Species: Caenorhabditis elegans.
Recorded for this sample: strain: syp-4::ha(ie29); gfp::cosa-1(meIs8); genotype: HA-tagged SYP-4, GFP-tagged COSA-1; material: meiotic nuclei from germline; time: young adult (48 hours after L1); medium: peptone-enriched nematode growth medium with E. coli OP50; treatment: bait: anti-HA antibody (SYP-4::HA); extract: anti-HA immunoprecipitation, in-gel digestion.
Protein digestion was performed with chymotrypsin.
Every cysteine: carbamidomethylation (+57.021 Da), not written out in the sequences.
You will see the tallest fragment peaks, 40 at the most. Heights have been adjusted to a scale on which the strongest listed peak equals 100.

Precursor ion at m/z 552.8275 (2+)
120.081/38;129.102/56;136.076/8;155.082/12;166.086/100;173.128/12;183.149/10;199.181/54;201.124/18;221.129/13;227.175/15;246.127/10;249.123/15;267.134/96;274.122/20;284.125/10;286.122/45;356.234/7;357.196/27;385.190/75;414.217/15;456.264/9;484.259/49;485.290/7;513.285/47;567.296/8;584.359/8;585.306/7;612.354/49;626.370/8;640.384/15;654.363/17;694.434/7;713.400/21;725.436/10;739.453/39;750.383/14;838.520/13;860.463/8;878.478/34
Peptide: IIKPGMVVTF, very high, 99%
PTMs: none; Molecular formula: C53H89N11O12S; Share of listed intensity explained: 66%; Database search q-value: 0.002; Species: Caenorhabditis elegans; Precursor neutral mass: 1103.640 Da; Order not fixed by the main ion series: P4-M6
Matched peaks: 166.086 [y1] | 267.134 [y2] | 385.190 [internal PGMV] | 199.181 [a2] | 484.259 [internal PGMVV] | 286.122 [internal PGM] | 739.453 [b7] | 120.081 [imm. F] | 878.478 [y8] | 201.124 [internal VT] | 249.123 [y2-H2O] | 227.175 [b2] | 640.384 [b6] | 414.217 [internal KPGM] | 750.383 [y7] | 838.520 [b8] | 155.082 [internal PG] | 173.128 [internal VT-CO] | 860.463 [y8-H2O] | 585.306 [internal PGMVVT]